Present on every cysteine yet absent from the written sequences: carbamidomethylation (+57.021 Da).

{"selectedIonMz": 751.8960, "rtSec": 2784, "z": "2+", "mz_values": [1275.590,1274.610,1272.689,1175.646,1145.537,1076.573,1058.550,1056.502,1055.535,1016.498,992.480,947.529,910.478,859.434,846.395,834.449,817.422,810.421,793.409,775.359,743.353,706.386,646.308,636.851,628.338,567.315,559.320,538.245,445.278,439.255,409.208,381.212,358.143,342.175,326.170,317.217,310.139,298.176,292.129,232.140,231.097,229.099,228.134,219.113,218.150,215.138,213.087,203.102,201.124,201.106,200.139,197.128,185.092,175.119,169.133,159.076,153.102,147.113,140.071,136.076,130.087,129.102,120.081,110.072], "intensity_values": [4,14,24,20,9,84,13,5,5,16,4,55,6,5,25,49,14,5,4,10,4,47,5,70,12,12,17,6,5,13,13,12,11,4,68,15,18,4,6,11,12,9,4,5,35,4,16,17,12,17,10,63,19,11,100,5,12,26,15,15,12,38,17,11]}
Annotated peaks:
- 147.113: y(1)
- 218.150: y(2)
- 317.217: y(3)
- 445.278: y(4)
- 559.320: y(5)
- 706.386: y(6)
- 834.449: y(7)
- 947.529: y(8)
- 1076.573: y(9)
- 1175.646: y(10)
- 1272.689: y(11)
- 636.851: y(11)²⁺
- 231.097: b(2)
- 129.102: y(1)-H2O
- 130.087: y(1)-NH3
- 200.139: y(2)-H2O
- 201.124: y(2)-NH3
- 817.422: y(7)-NH3
- 1058.550: y(9)-H2O
- 628.338: y(11)-NH3²⁺
- 213.087: b(2)-H2O
- 310.139: b(3)-H2O
- 409.208: b(4)-H2O
- 538.245: b(5)-H2O
- 203.102: a(2)
- 169.133: int. PV-CO
- 197.128: int. PV
- 228.134: int. QV
- 298.176: int. TPV
- 326.170: int. PVE
- 342.175: int. NQV
- 439.255: int. PVEL
- 567.315: int. PVELQ
- 120.081: Imm-F
Possible peptides:
1) ETPVELQFNQVAK, probability 99%
Mods: none; Formula: C67H107N17O22; Mass error: -0.1 ppm; Cleavages seen: 11 of 12; Protein's organism: Frankia alni; Measured neutral mass: 1501.777 Da

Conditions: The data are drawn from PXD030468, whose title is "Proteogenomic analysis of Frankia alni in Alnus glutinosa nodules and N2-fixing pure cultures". Sampled organism(s): Frankia alni. Recorded for this sample: strain: ACN14a. Proteins were subjected to digestion with trypsin. Instrument: Q Exactive HF.